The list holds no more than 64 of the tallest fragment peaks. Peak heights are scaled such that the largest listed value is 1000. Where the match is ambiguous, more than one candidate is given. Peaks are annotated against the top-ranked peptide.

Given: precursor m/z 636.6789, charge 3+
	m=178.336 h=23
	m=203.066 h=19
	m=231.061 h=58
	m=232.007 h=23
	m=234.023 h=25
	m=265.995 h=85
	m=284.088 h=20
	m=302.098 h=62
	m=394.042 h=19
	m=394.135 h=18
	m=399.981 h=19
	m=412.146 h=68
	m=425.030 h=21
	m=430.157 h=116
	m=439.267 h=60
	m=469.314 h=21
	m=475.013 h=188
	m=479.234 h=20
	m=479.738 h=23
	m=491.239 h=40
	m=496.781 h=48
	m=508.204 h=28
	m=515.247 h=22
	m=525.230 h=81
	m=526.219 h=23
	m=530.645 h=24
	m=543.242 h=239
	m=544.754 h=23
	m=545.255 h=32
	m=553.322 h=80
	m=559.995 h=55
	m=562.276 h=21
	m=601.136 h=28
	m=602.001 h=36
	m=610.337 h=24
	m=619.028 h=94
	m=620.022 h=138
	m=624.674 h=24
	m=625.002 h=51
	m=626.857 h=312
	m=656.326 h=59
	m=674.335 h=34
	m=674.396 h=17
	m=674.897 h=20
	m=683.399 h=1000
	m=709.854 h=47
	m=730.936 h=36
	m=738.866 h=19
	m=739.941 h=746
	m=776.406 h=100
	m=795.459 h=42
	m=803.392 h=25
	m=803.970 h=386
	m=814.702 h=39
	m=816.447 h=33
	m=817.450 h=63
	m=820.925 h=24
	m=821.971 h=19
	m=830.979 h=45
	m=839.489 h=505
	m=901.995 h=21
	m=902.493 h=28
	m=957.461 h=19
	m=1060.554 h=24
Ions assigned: 683.399 (y12++), 739.941 (y13++), 839.489 (y15++), 803.970 (y14++), 626.857 (y11++), 543.242 (b5), 430.157 (b4), 525.230 (b5-H2O), 553.322 (y10++), 412.146 (b4-H2O), 302.098 (b3), 439.267 (y8++), 656.326 (b6), 231.061 (b2), 559.995 (y15+++), 496.781 (y9++), 830.979 (y15-NH3++), 795.459 (y14-NH3++), 730.936 (y13-H2O++), 803.392 (b7), 526.219 (b5-NH3), 515.247 (a5), 674.897 (y12-H2O++ iso1), 284.088 (b3-H2O), 203.066 (a2), 674.396 (y12-H2O++)
Match: DDAQIIFIDTPGIHKPK (confidence 99%)
Mods: none
Calculated monoisotopic mass: 1907.0153 Da
Mass error: -0.2 ppm
Matched intensity: 73%
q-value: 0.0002
Source protein: GTPase Era (era, P64084)
Location: 52-68
Taxon: Staphylococcus aureus
Precursor neutral mass: 1907.015 Da
Order taken from the database: T10-K17

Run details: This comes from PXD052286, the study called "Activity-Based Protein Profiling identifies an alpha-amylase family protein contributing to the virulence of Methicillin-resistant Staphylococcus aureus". Species: Staphylococcus aureus. Sample conditions: strain: USA300 JE2; material: cells; medium: tryptic soy agar with 100 mM MgCl2; time: 24 h growth; extract: streptavidin enrichment of probe-labelled proteins. Proteins were digested with trypsin. Mass spectrometer LTQ Orbitrap, fragmentation CID.